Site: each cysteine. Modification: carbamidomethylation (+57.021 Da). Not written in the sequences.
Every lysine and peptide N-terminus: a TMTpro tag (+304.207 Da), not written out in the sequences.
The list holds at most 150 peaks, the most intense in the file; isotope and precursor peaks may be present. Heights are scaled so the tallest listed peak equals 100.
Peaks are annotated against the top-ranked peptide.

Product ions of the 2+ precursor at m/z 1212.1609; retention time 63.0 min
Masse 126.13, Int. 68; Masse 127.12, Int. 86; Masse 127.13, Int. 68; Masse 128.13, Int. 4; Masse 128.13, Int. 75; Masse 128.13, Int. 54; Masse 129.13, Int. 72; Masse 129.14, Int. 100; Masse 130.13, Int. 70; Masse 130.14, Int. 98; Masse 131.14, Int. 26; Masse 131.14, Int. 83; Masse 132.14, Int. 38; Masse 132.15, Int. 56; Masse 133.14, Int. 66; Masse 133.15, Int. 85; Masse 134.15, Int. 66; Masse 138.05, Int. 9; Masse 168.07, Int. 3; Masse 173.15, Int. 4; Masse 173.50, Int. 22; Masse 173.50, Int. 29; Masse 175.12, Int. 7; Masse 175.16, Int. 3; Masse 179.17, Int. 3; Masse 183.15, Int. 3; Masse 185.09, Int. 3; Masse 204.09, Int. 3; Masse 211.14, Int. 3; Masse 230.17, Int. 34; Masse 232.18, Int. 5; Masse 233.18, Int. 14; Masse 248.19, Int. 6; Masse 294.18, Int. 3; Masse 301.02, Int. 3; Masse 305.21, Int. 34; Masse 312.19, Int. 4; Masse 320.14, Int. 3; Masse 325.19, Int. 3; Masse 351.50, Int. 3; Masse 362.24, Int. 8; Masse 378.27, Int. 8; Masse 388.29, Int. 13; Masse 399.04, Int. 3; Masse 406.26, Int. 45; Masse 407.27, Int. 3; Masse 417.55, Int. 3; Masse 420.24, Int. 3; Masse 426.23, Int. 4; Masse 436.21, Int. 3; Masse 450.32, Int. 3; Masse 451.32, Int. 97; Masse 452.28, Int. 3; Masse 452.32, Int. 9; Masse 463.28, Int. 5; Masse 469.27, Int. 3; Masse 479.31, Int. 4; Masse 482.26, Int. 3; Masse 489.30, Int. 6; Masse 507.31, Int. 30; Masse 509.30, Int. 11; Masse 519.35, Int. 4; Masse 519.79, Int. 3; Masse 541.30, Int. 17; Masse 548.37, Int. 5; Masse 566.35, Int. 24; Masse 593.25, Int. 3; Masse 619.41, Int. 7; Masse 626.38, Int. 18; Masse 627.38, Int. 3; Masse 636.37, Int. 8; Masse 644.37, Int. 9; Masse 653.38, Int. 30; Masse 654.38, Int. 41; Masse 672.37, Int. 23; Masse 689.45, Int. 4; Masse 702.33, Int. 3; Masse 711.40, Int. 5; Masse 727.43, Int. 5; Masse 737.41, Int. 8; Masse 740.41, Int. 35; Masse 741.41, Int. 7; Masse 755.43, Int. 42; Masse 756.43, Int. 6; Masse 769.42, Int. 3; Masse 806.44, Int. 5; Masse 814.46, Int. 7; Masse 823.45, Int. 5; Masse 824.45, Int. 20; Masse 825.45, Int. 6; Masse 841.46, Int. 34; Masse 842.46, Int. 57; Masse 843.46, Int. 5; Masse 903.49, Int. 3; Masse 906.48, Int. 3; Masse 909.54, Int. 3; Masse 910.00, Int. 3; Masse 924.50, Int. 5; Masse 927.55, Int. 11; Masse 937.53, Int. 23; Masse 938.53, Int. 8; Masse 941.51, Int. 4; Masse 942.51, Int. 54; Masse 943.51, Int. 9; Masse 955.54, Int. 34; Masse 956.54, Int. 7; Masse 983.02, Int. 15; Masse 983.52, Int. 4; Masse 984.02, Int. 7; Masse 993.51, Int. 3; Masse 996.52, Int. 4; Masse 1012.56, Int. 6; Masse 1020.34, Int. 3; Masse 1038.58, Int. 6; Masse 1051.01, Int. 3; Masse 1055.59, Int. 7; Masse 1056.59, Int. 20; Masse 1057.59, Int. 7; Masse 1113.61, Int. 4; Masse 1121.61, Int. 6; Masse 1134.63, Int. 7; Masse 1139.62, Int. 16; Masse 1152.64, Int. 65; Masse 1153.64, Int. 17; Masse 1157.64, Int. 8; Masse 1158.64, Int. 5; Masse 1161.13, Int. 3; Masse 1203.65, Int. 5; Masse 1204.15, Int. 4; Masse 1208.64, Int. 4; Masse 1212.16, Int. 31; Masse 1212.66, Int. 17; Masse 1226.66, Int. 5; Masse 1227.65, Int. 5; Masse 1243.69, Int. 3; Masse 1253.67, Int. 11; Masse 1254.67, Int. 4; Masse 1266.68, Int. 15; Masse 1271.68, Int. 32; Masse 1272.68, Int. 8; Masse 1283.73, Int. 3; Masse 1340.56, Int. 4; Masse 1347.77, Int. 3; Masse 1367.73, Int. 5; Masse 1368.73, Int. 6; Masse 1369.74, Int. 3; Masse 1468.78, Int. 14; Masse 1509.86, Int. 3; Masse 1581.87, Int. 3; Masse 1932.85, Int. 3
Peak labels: 451.32 (y1 +K), 566.35 (y2 +D), 653.38 (y3 +S), 740.41 (y4 +S), 841.46 (y5 +T), 942.51 (y6 +T), 1055.59 (y7 +I), 1152.64 (y8 +P), 1266.68 (y9 +N), 1367.73 (y10 +T), 1468.78 (y11 +T), 1581.87 (y12 +I), 406.26 (b1 +T), 507.31 (b2 +T), 654.38 (b3 +F), 755.43 (b4 +T), 842.46 (b5 +S), 955.54 (b6 +I), 1056.59 (b7 +T), 1157.64 (b8 +T), 1271.68 (b9 +N), 1368.73 (b10 +P), 823.45 (y5-H2O), 924.50 (y6-H2O), 1134.63 (y8-H2O), 489.30 (b2-H2O), 636.37 (b3-H2O), 737.41 (b4-H2O), 824.45 (b5-H2O), 937.53 (b6-H2O), 1038.58 (b7-H2O), 1139.62 (b8-H2O), 1253.67 (b9-H2O), 378.27 (a1), 479.31 (a2), 626.38 (a3), 727.43 (a4), 814.46 (a5), 927.55 (a6), 1243.69 (a9), 1203.65 (prec-NH3++), 1212.16 (prec++), 183.15 (int(PI-CO)), 211.14 (int(PI)), 294.18 (int(PIT-H2O)), 312.19 (int(PIT)), 325.19 (int(NPI)), 426.23 (int(TNPI)), 305.21 (cleaved tag), 126.13 (tag reporter), 127.12 (tag reporter), 127.13 (tag reporter), 128.13 (tag reporter), 128.13 (tag reporter), 128.13 (tag reporter), 129.13 (tag reporter), 129.14 (tag reporter), 130.13 (tag reporter), 130.14 (tag reporter), 131.14 (tag reporter), 131.14 (tag reporter), 132.14 (tag reporter), 132.15 (tag reporter), 133.14 (tag reporter), 133.15 (tag reporter), 134.15 (tag reporter), 407.27 (b1 iso1), 452.32 (y1 iso1), 627.38 (a3 iso1), 741.41 (y4 iso1), 756.43 (b4 iso1), 825.45 (b5-H2O iso1), 843.46 (b5 iso1), 938.53 (b6-H2O iso1), 943.51 (y6 iso1), 956.54 (b6 iso1), 1057.59 (b7 iso1), 1153.64 (y8 iso1), 1158.64 (b8 iso1), 1204.15 (prec-NH3++ iso1), 1212.66 (prec++ iso1), 1254.67 (b9-H2O iso1), 1272.68 (b9 iso1), 1369.74 (b10 iso1)
ID: TTFTSITTNPITTSSDK
Probability: 99%
Mods: only the fixed ones | Elemental formula: C93[13C]14H177N21[15N]4O37 | Intensity explained: 84% | Backbone bonds with an ion: 16 of 16 | Observed mass: 2422.307 Da | Order not fixed by the main ion series: none

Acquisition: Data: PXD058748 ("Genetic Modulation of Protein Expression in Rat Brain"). organism=Rattus norvegicus. The sample: material: whole brain. Digestion of the proteins employed trypsin. The instrument was Orbitrap Fusion, and the fragmentation method was HCD.